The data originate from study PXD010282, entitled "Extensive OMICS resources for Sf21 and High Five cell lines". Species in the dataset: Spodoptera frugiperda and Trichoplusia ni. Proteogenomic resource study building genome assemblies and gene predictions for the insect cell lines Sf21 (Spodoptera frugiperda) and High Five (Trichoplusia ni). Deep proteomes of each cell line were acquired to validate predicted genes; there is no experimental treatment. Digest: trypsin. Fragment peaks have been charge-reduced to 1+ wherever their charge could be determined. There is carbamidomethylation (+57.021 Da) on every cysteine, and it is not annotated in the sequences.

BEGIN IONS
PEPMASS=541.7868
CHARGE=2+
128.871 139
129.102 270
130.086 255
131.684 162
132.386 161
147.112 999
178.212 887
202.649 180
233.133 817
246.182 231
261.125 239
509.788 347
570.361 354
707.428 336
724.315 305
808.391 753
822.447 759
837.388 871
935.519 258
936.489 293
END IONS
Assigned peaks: y1 +K 147.112; y2 +V 246.182; y5 +PNI 570.361; y6 +H 707.428; y7 +D 822.447; y8 +L 935.519; b2 +M(ox)L 261.125; b6 724.315; b7 +I 837.388; y1-H2O 129.102; y1-NH3 130.086; a2 233.133; precursor-CH4SO++ 509.788
Call: M(ox)LDHPNIVK [0.99]
Modifications: oxidation on M1; Molecular formula: C47H79N13O14S; Theoretical neutral mass: 1081.5590 Da; Precursor error: +0.0 ppm; Share of listed intensity explained: 70%; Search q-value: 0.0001; Order not fixed by the main ion series: P5-N6